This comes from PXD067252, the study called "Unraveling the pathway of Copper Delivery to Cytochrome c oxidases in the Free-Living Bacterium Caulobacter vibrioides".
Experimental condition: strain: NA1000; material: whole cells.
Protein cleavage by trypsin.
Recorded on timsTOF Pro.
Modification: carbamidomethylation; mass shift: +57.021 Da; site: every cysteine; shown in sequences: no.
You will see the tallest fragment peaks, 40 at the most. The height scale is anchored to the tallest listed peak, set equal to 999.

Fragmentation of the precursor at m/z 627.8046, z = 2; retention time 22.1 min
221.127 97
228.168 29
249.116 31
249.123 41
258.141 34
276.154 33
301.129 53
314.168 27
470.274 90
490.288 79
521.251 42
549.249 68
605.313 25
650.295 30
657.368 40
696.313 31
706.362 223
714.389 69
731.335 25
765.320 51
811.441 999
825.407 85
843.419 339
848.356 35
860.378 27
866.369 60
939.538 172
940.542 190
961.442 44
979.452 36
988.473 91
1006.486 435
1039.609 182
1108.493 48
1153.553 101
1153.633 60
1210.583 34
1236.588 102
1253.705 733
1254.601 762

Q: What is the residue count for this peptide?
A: Its length is 10 residues.

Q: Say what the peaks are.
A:
y2+: 276.154
y4+: 490.288
y5+: 605.313
y6+: 706.362
y7+: 843.419
y8+: 1006.486
y9+: 1153.553
b2+: 249.123
b4+: 549.249
b5+: 650.295
b6+: 765.320
b7+: 866.369
b8+: 979.452
b9+: 1108.493
y2-H2O+: 258.141
y7-H2O+: 825.407
y8-H2O+: 988.473
b7-H2O+: 848.356
b8-H2O+: 961.442
a2+: 221.127
a4+: 521.251
parent+: 1254.601

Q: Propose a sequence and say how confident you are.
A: TFYHTDTLEK
Confidence in the match: very strong
Likely interfering peptide: VDVKPGNASPLR (2+), giving b3+ 314.168, y6+ 657.368, y7+ 714.389, y8+ 811.441, y9+ 939.538, y11+ 1153.633